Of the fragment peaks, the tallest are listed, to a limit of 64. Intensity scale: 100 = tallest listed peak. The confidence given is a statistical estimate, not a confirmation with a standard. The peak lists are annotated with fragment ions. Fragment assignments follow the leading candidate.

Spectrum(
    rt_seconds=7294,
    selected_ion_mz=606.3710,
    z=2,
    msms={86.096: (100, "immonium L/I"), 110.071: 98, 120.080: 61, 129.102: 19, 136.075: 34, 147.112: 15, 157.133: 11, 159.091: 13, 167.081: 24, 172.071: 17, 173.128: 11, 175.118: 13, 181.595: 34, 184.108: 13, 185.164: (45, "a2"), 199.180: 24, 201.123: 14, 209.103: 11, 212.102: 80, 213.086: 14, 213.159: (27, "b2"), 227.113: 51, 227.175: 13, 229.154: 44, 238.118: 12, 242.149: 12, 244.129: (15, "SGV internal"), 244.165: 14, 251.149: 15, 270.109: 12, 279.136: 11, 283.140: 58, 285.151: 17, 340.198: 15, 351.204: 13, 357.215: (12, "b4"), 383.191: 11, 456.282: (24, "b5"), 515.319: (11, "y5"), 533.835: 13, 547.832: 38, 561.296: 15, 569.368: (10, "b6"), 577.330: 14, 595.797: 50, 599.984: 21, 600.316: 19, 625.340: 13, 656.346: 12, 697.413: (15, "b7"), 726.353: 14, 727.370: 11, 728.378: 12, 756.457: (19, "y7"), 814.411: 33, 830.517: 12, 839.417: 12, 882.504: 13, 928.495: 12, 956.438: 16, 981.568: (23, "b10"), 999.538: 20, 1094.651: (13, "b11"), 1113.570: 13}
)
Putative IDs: {"VISGVLQLGNIV": "85%", "something unlisted": "15%"}
Modifications: none; Molecular formula: C55H98N14O16; Monoisotopic mass: 1210.7285 Da; Precursor mass error: -0.9 ppm; Bonds covered: 7 of 11; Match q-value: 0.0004; Protein: Myosin-9 (MYH9, P35579); Species: Homo sapiens; Cleavage: one end was not made by the enzyme; Stretches of unproven order: V1-I2, S3-G4, L8-N10

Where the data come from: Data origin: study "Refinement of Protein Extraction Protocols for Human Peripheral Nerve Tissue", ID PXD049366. Material from Homo sapiens was analysed. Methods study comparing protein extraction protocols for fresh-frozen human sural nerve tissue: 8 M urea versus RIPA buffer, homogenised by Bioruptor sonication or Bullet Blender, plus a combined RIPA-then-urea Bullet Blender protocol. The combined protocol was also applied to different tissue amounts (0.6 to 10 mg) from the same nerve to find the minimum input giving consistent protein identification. Conditions of this sample: material: sural nerve tissue, fresh frozen; extract: RIPA buffer then 8 M urea, Bullet Blender; dose: 10000 µg tissue. Proteins were subjected to digestion with trypsin. The fragmentation method was HCD, and the measurements were made on Orbitrap Eclipse.